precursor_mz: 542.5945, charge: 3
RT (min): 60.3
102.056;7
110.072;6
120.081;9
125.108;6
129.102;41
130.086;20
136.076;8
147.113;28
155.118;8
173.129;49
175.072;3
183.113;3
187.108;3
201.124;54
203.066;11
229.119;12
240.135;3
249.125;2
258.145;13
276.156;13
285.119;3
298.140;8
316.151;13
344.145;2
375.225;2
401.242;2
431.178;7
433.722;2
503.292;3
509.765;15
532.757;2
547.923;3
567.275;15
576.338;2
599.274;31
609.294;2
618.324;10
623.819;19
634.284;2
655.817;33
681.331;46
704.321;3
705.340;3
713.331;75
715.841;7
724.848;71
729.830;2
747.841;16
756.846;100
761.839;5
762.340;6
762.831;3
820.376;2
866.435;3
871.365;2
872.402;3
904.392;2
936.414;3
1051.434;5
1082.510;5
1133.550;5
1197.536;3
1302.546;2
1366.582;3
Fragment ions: 756.846 [y13++], 713.331 [y12++], 724.848 [y13-CH4SO++], 201.124 [b2], 173.129 [a2], 681.331 [y12-CH4SO++], 129.102 [y1-H2O], 655.817 [y11++], 599.274 [y10++], 147.113 [y1], 130.086 [y1-NH3], 623.819 [y11-CH4SO++], 747.841 [y13-H2O++], 567.275 [y10-CH4SO++], 316.151 [b3], 258.145 [y2-H2O], 276.156 [y2], 229.119 [internal DL], 203.066 [internal SD], 298.140 [b3-H2O], 102.056 [imm. E], 431.178 [internal SDLD], 1082.510 [y9], 1133.550 [y10-CH4SO], 183.113 [b2-H2O], 704.321 [y12-H2O++], 866.435 [y7], 175.072 [internal SD-CO], 1197.536 [y10], 609.294 [y5], 344.145 [internal DLD], 375.225 [y3], 433.722 [y7++], 532.757 [y9-H2O++]
Peptide: LSDLDSETRSM(ox)VEK [very high]
Modifications: oxidation on M11 | Formula: C65H112N18O28S | Mass error: +0.2 ppm | From protein: Nuclear migration protein nudC (NUDC, Q9Y266) | Residues: 276-289 | Species: Homo sapiens | Observed mass: 1624.762 Da | Order not fixed by the main ion series: S6-E7, T8-R9, S10-M11

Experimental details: Sample organism: Homo sapiens. Sample details: method: Q Exactive, LC-MS/MS. The protein sample was treated with trypsin for digestion. Fragmentation technique: HCD.